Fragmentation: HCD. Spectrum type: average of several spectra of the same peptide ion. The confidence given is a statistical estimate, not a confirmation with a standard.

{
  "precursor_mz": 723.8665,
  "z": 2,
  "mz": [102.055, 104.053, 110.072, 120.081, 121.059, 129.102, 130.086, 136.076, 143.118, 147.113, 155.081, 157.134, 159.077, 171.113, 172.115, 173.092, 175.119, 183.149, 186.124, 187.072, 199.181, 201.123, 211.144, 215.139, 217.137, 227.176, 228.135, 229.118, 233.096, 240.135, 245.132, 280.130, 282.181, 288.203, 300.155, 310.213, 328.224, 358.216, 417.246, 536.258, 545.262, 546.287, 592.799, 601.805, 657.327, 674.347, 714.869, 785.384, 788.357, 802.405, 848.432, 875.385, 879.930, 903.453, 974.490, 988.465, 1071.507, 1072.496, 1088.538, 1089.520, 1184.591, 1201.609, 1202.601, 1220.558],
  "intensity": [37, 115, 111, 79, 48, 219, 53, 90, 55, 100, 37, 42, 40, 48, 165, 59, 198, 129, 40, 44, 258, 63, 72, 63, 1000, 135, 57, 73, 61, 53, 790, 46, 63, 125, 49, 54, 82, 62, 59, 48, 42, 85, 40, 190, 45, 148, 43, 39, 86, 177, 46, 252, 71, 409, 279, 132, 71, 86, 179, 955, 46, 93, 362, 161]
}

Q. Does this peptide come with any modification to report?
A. Yes. Modification entry: deamidation on N4.

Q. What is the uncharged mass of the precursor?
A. 1445.718 Da, calculated as (m/z − 1.00728) × 2.

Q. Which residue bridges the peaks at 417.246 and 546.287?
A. The difference is 129.041, which corresponds to glutamate (E), residue mass 129.043.

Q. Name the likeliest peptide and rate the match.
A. MLIN[+0.9840]ATQQEELR
Assignment confidence: 99%

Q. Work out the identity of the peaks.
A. y1 = 175.119, y2 = 288.203, y3 = 417.246, y4 = 546.287, y5 = 674.347, y6 = 802.405, y7 = 903.453, y8 = 974.490, y9 = 1089.520, y9^2 = 545.262, y10 = 1202.601, y10^2 = 601.805, b2 = 245.132, b3 = 358.216, y6-NH3 = 785.384, y9-H2O = 1071.507, y9-NH3 = 1072.496, y9-H2O^2 = 536.258, y10-H2O = 1184.591, y10-H2O^2 = 592.799, a2 = 217.137, internal-AT-H2O = 155.081, internal-N[+0.9840]A-CO = 159.077, internal-AT = 173.092, internal-N[+0.9840]A = 187.072, internal-LI-CO = 199.181, internal-IN[+0.9840]-CO = 201.123, internal-LI = 227.176, internal-IN[+0.9840] = 229.118, internal-IN[+0.9840]A = 300.155, immonium E = 102.055, immonium M = 104.053

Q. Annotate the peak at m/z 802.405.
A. The ion y6 gives the peak at m/z 802.405; it corresponds to the last 6 residues (QQEELR), charge 1+.

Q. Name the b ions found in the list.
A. b2 and b3.